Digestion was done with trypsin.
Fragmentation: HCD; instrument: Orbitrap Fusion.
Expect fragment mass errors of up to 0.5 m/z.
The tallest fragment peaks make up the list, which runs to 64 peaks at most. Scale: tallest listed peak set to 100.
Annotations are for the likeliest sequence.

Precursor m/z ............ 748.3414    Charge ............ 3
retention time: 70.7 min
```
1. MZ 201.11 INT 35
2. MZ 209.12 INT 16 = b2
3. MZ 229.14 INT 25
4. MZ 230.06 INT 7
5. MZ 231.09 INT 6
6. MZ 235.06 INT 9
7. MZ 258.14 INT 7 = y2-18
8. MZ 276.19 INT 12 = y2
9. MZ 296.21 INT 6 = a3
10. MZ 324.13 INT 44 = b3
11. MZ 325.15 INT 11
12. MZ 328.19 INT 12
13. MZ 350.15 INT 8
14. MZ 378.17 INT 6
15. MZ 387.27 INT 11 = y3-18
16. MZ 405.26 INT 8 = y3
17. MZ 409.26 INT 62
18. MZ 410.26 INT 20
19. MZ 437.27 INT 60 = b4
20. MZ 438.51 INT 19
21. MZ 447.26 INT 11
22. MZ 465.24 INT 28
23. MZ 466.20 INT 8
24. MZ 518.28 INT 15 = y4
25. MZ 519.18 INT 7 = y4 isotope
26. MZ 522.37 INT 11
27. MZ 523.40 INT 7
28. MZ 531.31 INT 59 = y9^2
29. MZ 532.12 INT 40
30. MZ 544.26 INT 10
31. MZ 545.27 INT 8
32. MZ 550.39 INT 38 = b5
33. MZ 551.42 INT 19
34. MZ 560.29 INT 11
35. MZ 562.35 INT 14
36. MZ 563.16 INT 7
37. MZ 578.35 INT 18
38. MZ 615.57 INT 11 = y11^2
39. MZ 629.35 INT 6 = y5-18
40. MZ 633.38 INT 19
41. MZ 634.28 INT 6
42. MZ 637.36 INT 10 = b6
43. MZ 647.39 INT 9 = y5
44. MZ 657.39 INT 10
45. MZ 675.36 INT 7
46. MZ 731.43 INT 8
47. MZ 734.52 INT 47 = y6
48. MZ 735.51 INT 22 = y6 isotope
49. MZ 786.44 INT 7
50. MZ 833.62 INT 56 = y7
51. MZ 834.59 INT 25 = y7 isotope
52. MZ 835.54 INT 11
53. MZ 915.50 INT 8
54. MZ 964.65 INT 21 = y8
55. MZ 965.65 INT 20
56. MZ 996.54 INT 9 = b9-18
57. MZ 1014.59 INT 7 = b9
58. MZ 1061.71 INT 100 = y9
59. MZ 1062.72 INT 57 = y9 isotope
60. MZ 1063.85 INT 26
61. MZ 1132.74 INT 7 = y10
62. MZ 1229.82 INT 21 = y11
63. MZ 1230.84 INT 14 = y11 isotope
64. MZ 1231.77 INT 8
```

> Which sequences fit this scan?
1. (-17.03)-QPDLLSM(+15.99)DDPAPMVSELEEK	very high, 99%